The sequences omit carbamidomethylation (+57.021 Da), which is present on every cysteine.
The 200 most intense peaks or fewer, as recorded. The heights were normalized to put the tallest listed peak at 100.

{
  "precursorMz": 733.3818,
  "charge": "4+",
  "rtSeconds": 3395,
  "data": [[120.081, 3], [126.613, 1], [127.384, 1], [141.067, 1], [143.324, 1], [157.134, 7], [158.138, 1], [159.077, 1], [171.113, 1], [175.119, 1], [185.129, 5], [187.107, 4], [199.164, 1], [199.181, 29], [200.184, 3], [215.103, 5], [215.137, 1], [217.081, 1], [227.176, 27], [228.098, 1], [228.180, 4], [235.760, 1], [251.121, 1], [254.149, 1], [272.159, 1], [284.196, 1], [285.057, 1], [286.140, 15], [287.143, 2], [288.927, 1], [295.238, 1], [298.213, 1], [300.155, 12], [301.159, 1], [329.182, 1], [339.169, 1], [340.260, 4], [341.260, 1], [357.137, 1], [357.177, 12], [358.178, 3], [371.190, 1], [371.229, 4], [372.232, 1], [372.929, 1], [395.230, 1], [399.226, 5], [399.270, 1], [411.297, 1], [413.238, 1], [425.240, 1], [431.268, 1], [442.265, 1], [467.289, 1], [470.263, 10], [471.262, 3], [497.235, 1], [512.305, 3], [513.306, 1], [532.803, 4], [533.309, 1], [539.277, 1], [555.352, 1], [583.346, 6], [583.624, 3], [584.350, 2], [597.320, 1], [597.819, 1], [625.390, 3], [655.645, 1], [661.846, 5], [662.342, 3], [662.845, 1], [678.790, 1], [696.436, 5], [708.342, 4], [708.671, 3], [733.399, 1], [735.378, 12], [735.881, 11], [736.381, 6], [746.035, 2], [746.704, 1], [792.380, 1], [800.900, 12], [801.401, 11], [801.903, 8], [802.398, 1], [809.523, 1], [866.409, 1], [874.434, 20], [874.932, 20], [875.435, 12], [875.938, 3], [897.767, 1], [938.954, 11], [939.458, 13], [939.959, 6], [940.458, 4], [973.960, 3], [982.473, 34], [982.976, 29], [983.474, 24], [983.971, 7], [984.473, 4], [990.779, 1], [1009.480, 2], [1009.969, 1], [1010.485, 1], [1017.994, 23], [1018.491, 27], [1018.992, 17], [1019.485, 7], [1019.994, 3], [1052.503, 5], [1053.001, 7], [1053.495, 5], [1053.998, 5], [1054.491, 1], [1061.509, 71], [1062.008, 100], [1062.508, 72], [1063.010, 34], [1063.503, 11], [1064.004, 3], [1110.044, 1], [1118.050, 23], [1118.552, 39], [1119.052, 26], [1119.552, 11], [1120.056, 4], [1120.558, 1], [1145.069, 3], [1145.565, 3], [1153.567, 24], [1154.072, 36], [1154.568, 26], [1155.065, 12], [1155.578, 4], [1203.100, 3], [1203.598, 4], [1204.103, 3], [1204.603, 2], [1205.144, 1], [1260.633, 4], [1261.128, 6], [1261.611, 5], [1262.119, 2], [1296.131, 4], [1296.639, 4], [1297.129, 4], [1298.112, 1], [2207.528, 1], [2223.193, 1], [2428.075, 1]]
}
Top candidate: LLIADVAISASEFMFEETRNYVKQR
Conf.: 99%
Could also be: none in contention
Modified residues: none
Chemical formula: C131H208N34O40S
Calculated monoisotopic mass: 2929.5008 Da
Precursor mass error: -0.9 ppm
Intensity explained: 89%
Cleavages seen: 18 of 24
Residues the ladder does not order: T18-V22, K23-Q24
Fragment annotation:
ion	m/z
F immonium	120.081
int SA-H2O	141.067
int IA-CO	157.134
int IA-CO isotope	158.138
int SA	159.077
int VA	171.113
y1	175.119
int IA	185.129
int DV-CO	187.107
a2	199.181
a2 isotope	200.184
int DV	215.103
int SE	217.081
b2	227.176
b2 isotope	228.180
int AIS-H2O	254.149
int AIS	272.159
int VAI	284.196
int ADV	286.140
int ADV isotope	287.143
int LIA	298.213
int IAD	300.155
int IAD isotope	301.159
b3	340.260
b3 isotope	341.260
int ADVA	357.177
int ADVA isotope	358.178
int VAIS	371.229
int VAIS isotope	372.232
int IADV	399.226
b4	411.297
int LIAD	413.238
y3	431.268
y8 2+	532.803
y8 2+ isotope	533.309
y9 2+	597.320
y9 2+ isotope	597.819
b6	625.390
y10 2+	661.846
y10 2+ isotope	662.342
y10 2+ 2nd isotope	662.845
b7	696.436
y11 2+	735.378
y11 2+ isotope	735.881
y11 2+ 2nd isotope	736.381
y12-NH3 2+	792.380
y12 2+	800.900
y12 2+ isotope	801.401
y12 2+ 2nd isotope	801.903
y12 2+ 3rd isotope	802.398
b8	809.523
y13 2+	874.434
y13 2+ isotope	874.932
y13 2+ 2nd isotope	875.435
y13 2+ 3rd isotope	875.938
y14 2+	938.954
y14 2+ isotope	939.458
y14 2+ 2nd isotope	939.959
y14 2+ 3rd isotope	940.458
y15-NH3 2+	973.960
y15 2+	982.473
y15 2+ isotope	982.976
y15 2+ 2nd isotope	983.474
y15 2+ 3rd isotope	983.971
y16-NH3 2+	1009.480
y16 2+	1017.994
y16 2+ isotope	1018.491
y16 2+ 2nd isotope	1018.992
y16 2+ 3rd isotope	1019.485
y17-H2O 2+	1052.503
y17-NH3 2+	1053.001
y17-NH3 2+ isotope	1053.495
y17-NH3 2+ 2nd isotope	1053.998
y17-NH3 2+ 3rd isotope	1054.491
y17 2+	1061.509
y17 2+ isotope	1062.008
y17 2+ 2nd isotope	1062.508
y17 2+ 3rd isotope	1063.010
y18 2+	1118.050
y18 2+ isotope	1118.552
y18 2+ 2nd isotope	1119.052
y18 2+ 3rd isotope	1119.552
y19 2+	1153.567
y19 2+ isotope	1154.072
y19 2+ 2nd isotope	1154.568
y19 2+ 3rd isotope	1155.065
y20 2+	1203.100
y20 2+ isotope	1203.598
y20 2+ 2nd isotope	1204.103
y20 2+ 3rd isotope	1204.603
y22 2+	1296.131
y22 2+ isotope	1296.639

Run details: The material is from Homo sapiens. The proteins underwent trypsin digestion. Ions fragmented via HCD.